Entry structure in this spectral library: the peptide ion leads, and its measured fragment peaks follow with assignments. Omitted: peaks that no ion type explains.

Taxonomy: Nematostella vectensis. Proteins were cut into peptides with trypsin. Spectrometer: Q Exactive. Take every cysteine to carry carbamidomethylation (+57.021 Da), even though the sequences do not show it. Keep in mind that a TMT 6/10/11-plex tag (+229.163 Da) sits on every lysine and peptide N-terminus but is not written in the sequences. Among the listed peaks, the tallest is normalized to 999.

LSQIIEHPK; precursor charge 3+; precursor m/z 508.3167
(102.055) 50 = immonium E
(110.071) 761 = immonium H
(216.097) 13 = SQ internal
(230.169) 151 = intact tag
(235.118) 16 = HP internal
(239.113) 14 = EH-CO internal
(243.133) 13 = IE internal
(249.097) 37 = EH-H2O internal
(267.107) 51 = EH internal
(315.258) 16 = a1
(343.252) 47 = b1
(376.274) 163 = y1
(412.274) 12 = b2-H2O
(430.284) 41 = b2
(473.326) 999 = y2
(530.348) 34 = a3
(540.332) 47 = b3-H2O
(558.342) 377 = b3
(592.374) 42 = y3-H2O
(610.384) 101 = y3
(643.431) 63 = a4
(671.426) 394 = b4
(721.415) 21 = y4-H2O
(739.427) 38 = y4
(756.514) 18 = a5
(784.509) 158 = b5
(852.509) 19 = y5
(885.556) 42 = a6
(913.551) 227 = b6
(1050.610) 31 = b7
Estimated probability: 0.99